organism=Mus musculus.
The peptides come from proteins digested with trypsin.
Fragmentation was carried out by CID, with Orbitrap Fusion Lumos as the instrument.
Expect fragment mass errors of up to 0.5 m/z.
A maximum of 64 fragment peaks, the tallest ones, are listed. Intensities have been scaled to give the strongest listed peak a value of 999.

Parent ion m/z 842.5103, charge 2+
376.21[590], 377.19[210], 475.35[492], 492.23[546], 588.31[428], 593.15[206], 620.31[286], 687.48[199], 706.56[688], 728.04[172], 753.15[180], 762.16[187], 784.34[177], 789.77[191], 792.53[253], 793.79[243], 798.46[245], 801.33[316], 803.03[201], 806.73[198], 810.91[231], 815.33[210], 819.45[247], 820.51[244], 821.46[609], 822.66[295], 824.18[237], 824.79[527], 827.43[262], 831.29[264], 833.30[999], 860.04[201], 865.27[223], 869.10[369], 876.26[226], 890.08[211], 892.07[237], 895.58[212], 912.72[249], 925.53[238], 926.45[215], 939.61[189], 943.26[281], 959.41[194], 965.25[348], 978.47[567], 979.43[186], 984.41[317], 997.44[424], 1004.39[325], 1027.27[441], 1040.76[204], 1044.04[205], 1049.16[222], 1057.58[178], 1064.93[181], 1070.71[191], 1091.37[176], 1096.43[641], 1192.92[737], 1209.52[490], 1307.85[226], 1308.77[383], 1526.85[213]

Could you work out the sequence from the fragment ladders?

The neutral mass is 1683.006 Da for the 2+ precursor at m/z 842.5103.

Take water plus a proton (19.018) as the start and read the y series from the C-terminus:
y1 376.21: +357.19 = K(+229.16)
y2 475.35: +99.14 = V
y3 588.31: +112.96 = L/I
y4 687.48: +99.17 = V
y5 815.33: +127.85 = Q
y6 978.47: +163.14 = Y
y8 1192.92: +214.45 = a gap consistent with D + V, or L/I + T
y9 1307.85: +114.93 = D
Gap between the last y ion and the whole peptide (MH+): 376.16 = F with the terminal +229.16

Beginning at a proton (1.007), read the b ions from the N-terminus:
b2 492.23: +491.22 = a gap consistent with D + F, or D + M(+15.99), or M + M, or V + Y, after taking off the terminal +229.16
b3 593.15: +100.92 = T
b4 706.56: +113.41 = L/I
b6 997.44: +290.88 = a gap consistent with C(+57.02) + M, or Q + Y
b7 1096.43: +98.99 = V
b8 1209.52: +113.09 = L/I
b9 1308.77: +99.25 = V
Remaining mass between the last b ion and MH+ - H2O: 357.23 = K(+229.16)

The assignment is [TMT6plex]-FDTIYQVLVK[TMT6plex], and calculation gives its mass as 1683.001 Da. The mass differences alone cannot distinguish L from I.

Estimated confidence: 99%
Annotation:
  376.21 y(1)
  475.35 y(2)
  588.31 y(3)
  687.48 y(4)
  815.33 y(5)
  978.47 y(6)
  1192.92 y(8)
  1307.85 y(9)
  492.23 b(2)
  593.15 b(3)
  706.56 b(4)
  997.44 b(6)
  1096.43 b(7)
  1209.52 b(8)
  1308.77 b(9)
  798.46 y(5)-NH3
  833.30 p-H2O++